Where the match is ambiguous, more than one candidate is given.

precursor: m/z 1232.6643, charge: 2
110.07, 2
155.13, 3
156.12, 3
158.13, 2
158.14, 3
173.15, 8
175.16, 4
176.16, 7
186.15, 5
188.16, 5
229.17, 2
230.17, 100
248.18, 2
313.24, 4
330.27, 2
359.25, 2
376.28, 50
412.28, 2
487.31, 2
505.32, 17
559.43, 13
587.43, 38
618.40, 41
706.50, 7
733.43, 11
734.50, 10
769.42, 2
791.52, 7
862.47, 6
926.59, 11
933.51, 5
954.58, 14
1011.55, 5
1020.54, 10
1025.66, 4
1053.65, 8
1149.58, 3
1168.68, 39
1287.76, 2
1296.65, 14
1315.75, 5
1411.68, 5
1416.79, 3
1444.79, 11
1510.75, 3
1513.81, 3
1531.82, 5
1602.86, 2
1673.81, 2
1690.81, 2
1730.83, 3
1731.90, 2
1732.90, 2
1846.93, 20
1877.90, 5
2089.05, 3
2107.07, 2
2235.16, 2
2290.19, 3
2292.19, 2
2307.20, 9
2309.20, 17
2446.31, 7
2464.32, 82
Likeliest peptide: [TMT6plex]-K[TMT6plex]FGYVDFESAEDLEK[TMT6plex]
Conf.: almost certain, 99%
Modified residues: a TMT 6/10/11-plex tag on the N-terminus, a TMT 6/10/11-plex tag on K1 and a TMT 6/10/11-plex tag on K15
Molecular formula: C105[13C]12H177N20[15N]3O34
Precursor mass error: -0.1 ppm
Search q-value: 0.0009
Organism: Homo sapiens
Peak identities: intact tag = 230.17 | y1-17 = 359.25 | y1 = 376.28 | y2-18 = 487.31 | y2 = 505.32 | a1 = 559.43 | b1 = 587.43 | y3 = 618.40 | a2 = 706.50 | y4 = 733.43 | b2 = 734.50 | b3 = 791.52 | y5 = 862.47 | a4 = 926.59 | y6 = 933.51 | b4 = 954.58 | y7 = 1020.54 | a5 = 1025.66 | b5 = 1053.65 | y8 = 1149.58 | b6 = 1168.68 | a7 = 1287.76 | y9 = 1296.65 | b7 = 1315.75 | y10 = 1411.68 | a8 = 1416.79 | b8 = 1444.79 | y11 = 1510.75 | b9-18 = 1513.81 | b9 = 1531.82 | b10 = 1602.86 | y12 = 1673.81 | y13 = 1730.83 | b11 = 1731.90 | b11 isotope = 1732.90 | b12 = 1846.93 | y14 = 1877.90 | b14 = 2089.05 | parent = 2464.32

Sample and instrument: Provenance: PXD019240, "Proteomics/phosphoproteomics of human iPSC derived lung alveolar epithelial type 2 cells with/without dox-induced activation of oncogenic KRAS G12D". The material is from Homo sapiens. Sample conditions: strain: iPSC line with NKX2-1 GFP and SFTPC tdTomato reporters; material: iPSC-derived alveolar epithelial type 2 cells; genotype: doxycycline-inducible KRAS G12D in AAVS1; extract: whole proteome; tmt mix: doxycycline vs vehicle. Proteins were digested with trypsin. Which instrument? Q Exactive HF-X. Multiply charged fragments may be listed at their singly charged m/z, since the data were charge-deconvoluted.